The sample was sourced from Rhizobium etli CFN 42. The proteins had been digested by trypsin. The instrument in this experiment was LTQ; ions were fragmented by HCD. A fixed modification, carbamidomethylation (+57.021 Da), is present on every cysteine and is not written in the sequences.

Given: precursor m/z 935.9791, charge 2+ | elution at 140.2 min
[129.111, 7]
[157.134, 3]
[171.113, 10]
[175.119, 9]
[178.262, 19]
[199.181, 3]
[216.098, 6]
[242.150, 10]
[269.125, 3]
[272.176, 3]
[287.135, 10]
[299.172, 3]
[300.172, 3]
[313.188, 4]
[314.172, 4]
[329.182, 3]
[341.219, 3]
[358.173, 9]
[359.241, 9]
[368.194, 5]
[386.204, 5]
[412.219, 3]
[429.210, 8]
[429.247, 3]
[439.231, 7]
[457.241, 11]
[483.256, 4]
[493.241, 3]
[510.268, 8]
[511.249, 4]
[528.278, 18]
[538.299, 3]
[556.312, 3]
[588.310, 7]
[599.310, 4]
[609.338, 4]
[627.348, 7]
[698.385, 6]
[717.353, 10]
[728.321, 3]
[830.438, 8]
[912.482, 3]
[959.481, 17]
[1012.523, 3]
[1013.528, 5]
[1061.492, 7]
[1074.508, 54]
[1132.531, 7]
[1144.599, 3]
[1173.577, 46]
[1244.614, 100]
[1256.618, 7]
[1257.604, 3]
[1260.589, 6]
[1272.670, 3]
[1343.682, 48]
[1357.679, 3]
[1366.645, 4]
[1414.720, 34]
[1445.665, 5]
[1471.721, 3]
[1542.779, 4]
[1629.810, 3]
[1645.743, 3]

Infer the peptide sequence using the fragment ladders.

Neutral precursor mass: 1869.944 Da, from m/z 935.9791 at charge 2+.

y ladder, read from the C-terminal end, beginning with water plus a proton (19.018):
y1 175.119: +156.101 = R
y3 359.241: +184.122 = maybe A + L/I; order not shown
y5 588.310: +229.069 = maybe D + N; order not shown
y6 717.353: +129.043 = E
y7 830.438: +113.085 = L/I
y8 959.481: +129.043 = E
y9 1074.508: +115.027 = D
y10 1173.577: +99.069 = V
y11 1244.614: +71.037 = A
y12 1343.682: +99.068 = V
y13 1414.720: +71.038 = A
y14 1542.779: +128.059 = Q
y15 1629.810: +87.031 = S
From the end of the y ladder to the whole peptide (MH+): 241.14 = maybe L/I + Q; order not shown

Beginning at a proton (1.007), read the b ions from the N-terminus:
b2 171.113: +170.106 = maybe A + V, or G + L/I; order not shown
b3 242.150: +71.037 = A
b4 329.182: +87.032 = S
b5 457.241: +128.059 = Q
b6 528.278: +71.037 = A
b7 627.348: +99.070 = V
b8 698.385: +71.037 = A
b10 912.482: +214.097 = maybe D + V; order not shown

Combined: {170.106}ASQAVAVDELE{229.069}{184.122}R. These steps give only the mass of each gap. I and L are not distinguished.

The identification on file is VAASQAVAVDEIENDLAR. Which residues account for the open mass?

The gap of 170.106 is VA, calculated 170.106.
The gap of 229.069 is ND, calculated 229.070.
The gap of 184.122 is LA, calculated 184.121.
Whole peptide: calculated 1869.943 Da, measured 1869.944.

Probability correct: 99%
Peak identities: 175.12: y1, 359.24: y3, 588.31: y5, 717.35: y6, 830.44: y7, 959.48: y8, 1074.51: y9, 1173.58: y10, 1244.61: y11, 1343.68: y12, 1414.72: y13, 1542.78: y14, 1629.81: y15, 171.11: b2, 242.15: b3, 329.18: b4, 457.24: b5, 528.28: b6, 627.35: b7, 698.39: b8, 912.48: b10, 439.23: b5-H2O, 510.27: b6-H2O, 511.25: b6-NH3, 609.34: b7-H2O, 429.25: a5, 216.10: internal SQ, 269.13: internal ASQ-H2O, 287.14: internal ASQ, 299.17: internal QAV, 341.22: internal AVAV, 358.17: internal AASQ, 386.20: internal SQAV